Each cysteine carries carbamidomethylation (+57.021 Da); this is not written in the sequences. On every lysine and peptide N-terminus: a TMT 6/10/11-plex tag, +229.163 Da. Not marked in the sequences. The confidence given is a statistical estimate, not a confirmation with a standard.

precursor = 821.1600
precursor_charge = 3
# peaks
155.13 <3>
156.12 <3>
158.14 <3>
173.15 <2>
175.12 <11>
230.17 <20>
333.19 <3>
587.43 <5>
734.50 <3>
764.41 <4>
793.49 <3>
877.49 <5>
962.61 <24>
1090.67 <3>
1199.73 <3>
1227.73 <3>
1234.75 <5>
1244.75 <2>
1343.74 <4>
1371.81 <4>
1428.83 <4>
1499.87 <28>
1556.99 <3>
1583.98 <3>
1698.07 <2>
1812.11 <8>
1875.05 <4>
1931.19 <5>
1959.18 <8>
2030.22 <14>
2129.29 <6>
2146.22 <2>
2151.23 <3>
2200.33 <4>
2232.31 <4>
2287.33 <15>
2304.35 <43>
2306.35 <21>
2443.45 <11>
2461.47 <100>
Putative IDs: {"KFLDAGHKLNFAVASR": 0.99}
Modified residues: only the fixed ones
Chemical formula: C105[13C]12H188N27[15N]3O27
Calculated mass: 2460.4574 Da
Error: +0.3 ppm
Explained intensity: 69%
From protein: Protein disulfide-isomerase A3 (PDIA3, P30101)
Location: 289-304
Neutral mass: 2460.458 Da
Stretches of unproven order: L3-D4
Fragment matches: 175.12 is y1 | 230.17 is cleaved tag | 333.19 is y3 | 587.43 is b1 | 734.50 is b2 | 764.41 is y7 | 877.49 is y8 | 962.61 is b4 | 1090.67 is b6 | 1199.73 is a7 | 1227.73 is b7 | 1234.75 is y9 | 1371.81 is y10 | 1428.83 is y11 | 1499.87 is y12 | 1698.07 is b9 | 1812.11 is b10 | 1875.05 is y15 | 1931.19 is a11 | 1959.18 is b11 | 2030.22 is b12 | 2129.29 is b13 | 2200.33 is b14 | 2461.47 is p

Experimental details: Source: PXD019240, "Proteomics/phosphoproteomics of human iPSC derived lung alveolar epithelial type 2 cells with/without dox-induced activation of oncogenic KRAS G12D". Organism: Homo sapiens. The sample: strain: iPSC line with NKX2-1 GFP and SFTPC tdTomato reporters; material: iPSC-derived alveolar epithelial type 2 cells; genotype: doxycycline-inducible KRAS G12D in AAVS1; extract: whole proteome; tmt mix: doxycycline vs vehicle. Digestion of the proteins employed trypsin. Note that the instrument was Q Exactive HF-X. Fragment m/z values are singly charged equivalents where a charge could be assigned, and as recorded otherwise.